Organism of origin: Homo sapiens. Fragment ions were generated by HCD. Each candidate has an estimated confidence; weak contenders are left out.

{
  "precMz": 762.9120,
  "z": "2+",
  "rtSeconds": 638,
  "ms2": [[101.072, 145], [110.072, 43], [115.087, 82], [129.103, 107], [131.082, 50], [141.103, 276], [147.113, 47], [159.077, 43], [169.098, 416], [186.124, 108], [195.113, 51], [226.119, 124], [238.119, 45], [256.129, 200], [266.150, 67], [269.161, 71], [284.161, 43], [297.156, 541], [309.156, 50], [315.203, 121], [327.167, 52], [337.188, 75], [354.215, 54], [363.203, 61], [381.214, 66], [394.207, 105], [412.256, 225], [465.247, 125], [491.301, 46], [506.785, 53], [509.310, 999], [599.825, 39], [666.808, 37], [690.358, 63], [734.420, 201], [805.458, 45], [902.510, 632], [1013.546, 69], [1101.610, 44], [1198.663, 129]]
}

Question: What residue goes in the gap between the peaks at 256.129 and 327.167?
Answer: gap=71.038; residue=alanine (A); residue mass=71.037

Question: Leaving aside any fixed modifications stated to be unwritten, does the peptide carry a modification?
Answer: No, there is none to report.

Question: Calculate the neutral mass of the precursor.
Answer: Mass (neutral) 1523.809 Da, computed as (m/z − 1.00728) × 2.

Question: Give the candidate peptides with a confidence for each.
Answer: {"SAPAPAQPAPQPPPAK": 0.99}

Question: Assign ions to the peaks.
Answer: 147.113: y1+ +K; 315.203: y3+ +PA; 412.256: y4+ +P; 509.310: y5+ +P; 734.420: y7+ +PQ; 805.458: y8+ +A; 902.510: y9+ +P; 1101.610: y11+ +AQ; 1198.663: y12+ +P; 159.077: b2+ +SA; 256.129: b3+ +P; 327.167: b4+ +A; 129.103: y1-H2O+; 1013.546: y10-NH3+; 238.119: b3-H2O+; 309.156: b4-H2O+; 131.082: a2+; 141.103: internal-AP-CO; 169.098: internal-AP; 195.113: internal-PP; 226.119: internal-QP; 266.150: internal-PAP; 297.156: internal-PAQ; 337.188: internal-APAP; 363.203: internal-PPPA; 394.207: internal-PAQP; 465.247: internal-PAPAQ; 101.072: immonium Q